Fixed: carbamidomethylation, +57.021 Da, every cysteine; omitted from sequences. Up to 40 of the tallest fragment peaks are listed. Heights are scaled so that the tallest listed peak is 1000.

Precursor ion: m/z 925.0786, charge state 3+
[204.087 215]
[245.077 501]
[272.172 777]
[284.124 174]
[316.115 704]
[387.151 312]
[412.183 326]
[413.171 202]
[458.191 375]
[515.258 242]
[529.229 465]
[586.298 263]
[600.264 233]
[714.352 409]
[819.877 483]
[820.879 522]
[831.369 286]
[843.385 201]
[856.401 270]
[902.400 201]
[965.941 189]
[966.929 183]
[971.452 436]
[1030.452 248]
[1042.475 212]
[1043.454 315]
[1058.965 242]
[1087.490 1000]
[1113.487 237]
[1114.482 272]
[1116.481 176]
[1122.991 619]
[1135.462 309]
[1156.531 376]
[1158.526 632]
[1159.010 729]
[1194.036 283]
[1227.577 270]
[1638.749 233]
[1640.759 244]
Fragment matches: {"y26++": 1087.490, "y2": 272.172, "b3": 316.115, "y28++": 1158.526, "y27++": 1122.991, "b2": 245.077, "y19++": 819.877, "b6": 529.229, "y11": 971.452, "y8": 714.352, "y14": 1156.531, "b5": 458.191, "int. PGEQ": 412.183, "b4": 387.151, "b14": 1135.462, "y29++": 1194.036, "y27-NH3++": 1114.482, "y15": 1227.577, "y6": 586.298, "y24++": 1030.452, "y5": 515.258, "y25++": 1058.965, "b7": 600.264, "y19": 1638.749, "y12": 1042.475, "y9": 843.385, "int. PGE": 284.124}
Candidates:
* DEAAAAAGGEGAAAPGEQAGGAGAEGAAGGEPR, carrying a sodium ion in place of a proton (+21.982 Da) at an undetermined site [high]
From protein: Myristoylated alanine-rich C-kinase substrate (Marcks, P26645)
Protein positions: 187-219
Organism: Mus musculus
Precursor neutral mass: 2772.214 Da

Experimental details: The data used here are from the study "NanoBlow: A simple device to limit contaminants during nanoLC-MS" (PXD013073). The analysed material came from Mus musculus. Recorded for this sample: material: brain tryptic digest; dose: 100 ng peptide injected. Peptides were generated by digestion with trypsin. Measured on Q Exactive (HCD).